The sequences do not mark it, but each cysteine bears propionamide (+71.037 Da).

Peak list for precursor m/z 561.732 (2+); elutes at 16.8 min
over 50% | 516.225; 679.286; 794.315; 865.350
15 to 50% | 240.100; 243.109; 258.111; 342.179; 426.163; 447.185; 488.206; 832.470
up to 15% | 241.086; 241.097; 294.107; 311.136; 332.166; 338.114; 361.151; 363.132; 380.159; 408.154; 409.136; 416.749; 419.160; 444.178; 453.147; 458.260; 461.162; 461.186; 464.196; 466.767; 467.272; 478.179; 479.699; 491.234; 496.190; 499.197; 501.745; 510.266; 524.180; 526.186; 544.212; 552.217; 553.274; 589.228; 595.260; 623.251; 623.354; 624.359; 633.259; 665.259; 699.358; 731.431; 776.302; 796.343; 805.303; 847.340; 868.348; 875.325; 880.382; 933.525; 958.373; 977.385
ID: EQADYCVSH
Probability correct: 99%
Modified residues: only the fixed ones
Elemental formula: C46H67N13O18S
Theoretical neutral mass: 1121.4448 Da
Cleavages seen: 6 of 8
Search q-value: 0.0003
From protein: Spectrin alpha chain, non-erythrocytic 1 (SPTAN1, Q13813)
Protein positions: 2436-2444
Taxon: Homo sapiens
Termini: one end was not made by the enzyme
Peak identities: 240.10 b2-H2O+ | 241.09 b2-NH3+ | 243.11 y2+ | 258.11 b2+ | 311.14 b3-H2O+ | 342.18 y3+ | 426.16 b4-H2O+ | 444.18 b4+ | 453.15 DYC internal | 488.21 y8-H2O++ | 516.23 y4+ | 524.18 ADYC internal | 552.22 DYCV internal | 589.23 b5-H2O+ | 679.29 y5+ | 776.30 y6-H2O+ | 794.32 y6+ | 847.34 y7-H2O+ | 865.35 y7+

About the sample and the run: This one is from Homo sapiens. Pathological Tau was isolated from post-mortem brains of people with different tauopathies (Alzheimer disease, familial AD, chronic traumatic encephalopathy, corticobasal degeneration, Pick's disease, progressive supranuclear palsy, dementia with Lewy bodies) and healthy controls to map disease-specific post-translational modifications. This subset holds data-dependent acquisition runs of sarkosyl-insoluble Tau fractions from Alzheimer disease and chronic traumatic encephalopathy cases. Digestion: trypsin. The spectra were recorded on timsTOF Pro.